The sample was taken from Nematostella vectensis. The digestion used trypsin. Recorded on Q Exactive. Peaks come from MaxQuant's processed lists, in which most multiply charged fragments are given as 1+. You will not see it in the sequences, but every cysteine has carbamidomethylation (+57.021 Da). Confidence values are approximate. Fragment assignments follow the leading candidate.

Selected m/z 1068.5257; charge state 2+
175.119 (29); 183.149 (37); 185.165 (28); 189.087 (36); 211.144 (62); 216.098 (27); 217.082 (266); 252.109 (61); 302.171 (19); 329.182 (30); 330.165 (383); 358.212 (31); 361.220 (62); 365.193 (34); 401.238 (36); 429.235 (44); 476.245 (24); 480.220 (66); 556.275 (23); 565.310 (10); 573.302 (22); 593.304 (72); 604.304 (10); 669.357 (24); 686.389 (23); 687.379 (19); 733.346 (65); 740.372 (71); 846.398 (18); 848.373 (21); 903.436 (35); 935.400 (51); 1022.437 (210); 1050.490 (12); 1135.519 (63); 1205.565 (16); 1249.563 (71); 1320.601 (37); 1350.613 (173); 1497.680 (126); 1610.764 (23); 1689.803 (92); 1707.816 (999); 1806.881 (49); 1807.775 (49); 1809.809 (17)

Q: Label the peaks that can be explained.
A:
175.119 → y1+ +R
361.220 → y3+ +SV
476.245 → y4+ +D
604.304 → y5+ +Q
733.346 → y6+ +E
848.373 → y7+ +D
935.400 → y8+ +S
1022.437 → y9+ +S
1135.519 → y10+ +L
1249.563 → y11+ +N
1350.613 → y12+ +T
1497.680 → y13+ +F
1610.764 → y14+ +L
1707.816 → y15+ +P
1806.881 → y16+ +V
217.082 → b2+ +SE
330.165 → b3+ +L
429.235 → b4+ +V
1689.803 → y15-H2O+
189.087 → a2+
302.171 → a3+
401.238 → a4+
183.149 → int(PL-CO)
211.144 → int(PL)
216.098 → int(TN)
329.182 → int(TNL)
358.212 → int(PLF)
573.302 → int(PLFTN)
686.389 → int(PLFTNL)

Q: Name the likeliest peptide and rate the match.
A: SELVPLFTNLSSDEQDSVR
Probability: 99%

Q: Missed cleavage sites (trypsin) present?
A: Count: 0.

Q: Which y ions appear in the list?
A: y1, y3, y4, y5, y6, y7, y8, y9, y10, y11, y12, y13, y14, y15 and y16.